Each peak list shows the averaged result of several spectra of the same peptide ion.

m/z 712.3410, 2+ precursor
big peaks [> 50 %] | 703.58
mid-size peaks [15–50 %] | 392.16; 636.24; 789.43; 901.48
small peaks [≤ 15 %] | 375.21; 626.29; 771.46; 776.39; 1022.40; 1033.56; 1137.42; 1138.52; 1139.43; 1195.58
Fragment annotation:
y_8 901.48
y_10 1195.58
b_3 392.16
b_5 636.24
y_7-NH3 771.46
b_3-NH3 375.21
b_7-H2O 776.39
precursor-H2O++ 703.58
Top hit: NNYMIGTNINNR
P(correct): 0.90
Runners-up: none
Chemical formula: C58H94N20O20S; Calculated monoisotopic mass: 1422.6674 Da; Residues the ladder does not order: G6-R12

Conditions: This one is from Plasmodium falciparum. Frag. method: CID. The fragment scans are low resolution (about ±0.5 m/z).